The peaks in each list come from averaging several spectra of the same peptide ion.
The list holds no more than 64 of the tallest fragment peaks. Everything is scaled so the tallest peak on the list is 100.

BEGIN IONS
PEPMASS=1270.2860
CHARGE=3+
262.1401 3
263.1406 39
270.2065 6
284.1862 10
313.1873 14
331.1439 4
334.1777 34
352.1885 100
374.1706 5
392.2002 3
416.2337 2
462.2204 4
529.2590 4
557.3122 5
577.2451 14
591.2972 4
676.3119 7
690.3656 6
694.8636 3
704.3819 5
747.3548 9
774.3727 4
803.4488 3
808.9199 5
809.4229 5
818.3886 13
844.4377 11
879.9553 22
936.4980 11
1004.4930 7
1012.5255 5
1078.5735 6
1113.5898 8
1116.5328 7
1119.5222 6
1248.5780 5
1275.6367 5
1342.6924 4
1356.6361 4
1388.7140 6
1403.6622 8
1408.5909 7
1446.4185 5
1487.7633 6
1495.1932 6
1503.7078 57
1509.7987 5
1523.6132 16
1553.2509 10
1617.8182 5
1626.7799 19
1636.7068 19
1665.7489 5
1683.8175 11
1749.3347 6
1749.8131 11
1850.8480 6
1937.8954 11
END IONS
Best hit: IGKDDPAHINDVIVEAAISTILDC(cam)EDSVAAVDAEDK (confidence 99%)
Organism: Escherichia coli
Matched peaks: 879.9553 -> b17++, 1636.7068 -> y15, 1523.6132 -> y14, 577.2451 -> y5, 818.3886 -> y8, 936.4980 -> b18++, 1749.8131 -> y16, 1937.8954 -> y18, 844.4377 -> b16++, 747.3548 -> y7, 676.3119 -> y6, 1408.5909 -> y13, 1004.4930 -> y10, 1850.8480 -> y17, 1119.5222 -> y11, 1388.7140 -> b13, 1078.5735 -> b21-NH3++, 809.4229 -> b15++ M+1, 1275.6367 -> b12, 808.9199 -> b15++, 1248.5780 -> y12, 462.2204 -> y4, 529.2590 -> b5, 694.8636 -> b13++, 262.1401 -> y2

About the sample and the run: Organism: Escherichia coli. Fragmented by HCD.